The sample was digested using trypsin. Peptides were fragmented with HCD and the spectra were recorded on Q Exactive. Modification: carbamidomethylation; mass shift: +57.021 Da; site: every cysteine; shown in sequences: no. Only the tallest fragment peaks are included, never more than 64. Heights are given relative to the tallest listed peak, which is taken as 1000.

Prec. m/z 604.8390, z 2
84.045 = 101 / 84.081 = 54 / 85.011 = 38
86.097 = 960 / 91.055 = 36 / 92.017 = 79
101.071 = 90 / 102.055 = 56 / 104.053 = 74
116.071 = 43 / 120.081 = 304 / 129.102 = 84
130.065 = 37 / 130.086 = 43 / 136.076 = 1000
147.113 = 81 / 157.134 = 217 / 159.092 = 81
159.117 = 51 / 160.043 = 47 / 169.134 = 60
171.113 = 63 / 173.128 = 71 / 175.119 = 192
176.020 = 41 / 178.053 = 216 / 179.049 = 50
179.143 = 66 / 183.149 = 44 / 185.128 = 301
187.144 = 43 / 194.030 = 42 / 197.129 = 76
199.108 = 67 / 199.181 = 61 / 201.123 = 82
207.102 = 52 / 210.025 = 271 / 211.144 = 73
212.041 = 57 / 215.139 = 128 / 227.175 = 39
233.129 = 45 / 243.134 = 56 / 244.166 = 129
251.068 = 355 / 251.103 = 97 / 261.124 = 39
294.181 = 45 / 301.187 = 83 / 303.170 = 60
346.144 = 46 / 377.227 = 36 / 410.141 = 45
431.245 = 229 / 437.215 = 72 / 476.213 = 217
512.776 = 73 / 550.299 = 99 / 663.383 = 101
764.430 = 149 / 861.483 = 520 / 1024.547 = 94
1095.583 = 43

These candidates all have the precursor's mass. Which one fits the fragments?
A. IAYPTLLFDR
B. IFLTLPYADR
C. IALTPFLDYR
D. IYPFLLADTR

Result: A, IAYPTLLFDR. Counting the matched b and y ions gives 11 for A, 2 for B, 5 for C and 2 for D.

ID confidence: 99%
Fragment matches: {"86.097": "immonium L/I", "120.081": "immonium F", "136.076": "immonium Y", "157.134": "a2", "171.113": "int(PT-CO)", "175.119": "y1", "185.128": "b2", "187.144": "int(TL-CO)", "197.129": "int(TL-H2O)", "199.108": "int(PT)", "199.181": "int(LL-CO)", "215.139": "int(TL)", "227.175": "int(LL)", "233.129": "int(YP-CO)", "261.124": "int(YP)", "431.245": "y7^2", "437.215": "y3", "512.776": "y8^2", "550.299": "y4", "663.383": "y5", "764.430": "y6", "861.483": "y7", "1024.547": "y8", "1095.583": "y9"}